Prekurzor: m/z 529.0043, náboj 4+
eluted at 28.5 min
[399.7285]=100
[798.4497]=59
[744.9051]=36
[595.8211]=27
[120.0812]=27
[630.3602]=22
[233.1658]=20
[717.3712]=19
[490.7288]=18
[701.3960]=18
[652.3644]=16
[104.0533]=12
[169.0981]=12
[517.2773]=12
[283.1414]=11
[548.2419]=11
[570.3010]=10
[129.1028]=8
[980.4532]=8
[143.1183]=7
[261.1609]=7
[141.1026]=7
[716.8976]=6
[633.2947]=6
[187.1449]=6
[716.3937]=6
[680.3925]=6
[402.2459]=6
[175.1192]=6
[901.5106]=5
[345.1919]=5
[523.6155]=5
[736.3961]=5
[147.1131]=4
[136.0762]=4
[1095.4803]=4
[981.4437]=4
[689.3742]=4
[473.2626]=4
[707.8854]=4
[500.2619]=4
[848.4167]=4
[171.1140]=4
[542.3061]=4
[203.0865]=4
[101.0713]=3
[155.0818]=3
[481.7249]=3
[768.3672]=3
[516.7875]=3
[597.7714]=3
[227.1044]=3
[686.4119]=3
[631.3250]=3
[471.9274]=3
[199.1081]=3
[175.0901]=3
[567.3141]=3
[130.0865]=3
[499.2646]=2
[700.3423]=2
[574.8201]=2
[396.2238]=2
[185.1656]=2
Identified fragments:
104.0533  immonium M
120.0812  immonium F
129.1028  y1-H2O
130.0865  y1-NH3
136.0762  immonium Y
147.1131  y1
481.7249  y8-H2O^2
490.7288  y8^2
499.2646  b4
542.3061  a5
548.2419  y9^2
570.3010  b5
597.7714  y10^2
633.2947  y11^2
689.3742  a6
700.3423  b6-NH3
717.3712  b6
768.3672  y6
848.4167  b7
980.4532  y8
1095.4803  y9
Peptide candidates:
#1 NIRDAFMAVDPDHASYYK: very strong, 99%
Mods: none
Formula: C94H137N25O29S
Intensity explained: 25%
Observed mass: 2111.988 Da
Residues the ladder does not order: N1-D4, P11-D12, H13-Y17

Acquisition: Source organism: Desulfofundulus sp. TPOSR. Experimental condition: strain: TPOSR (DSM 110707); genome: GCF_011393055.1; material: cells; treatment: lactate (20 mM) as electron donor; time: mid-exponential phase. The protease here was trypsin. The fragmentation method was HCD, and the measurements were made on Orbitrap Exploris 480.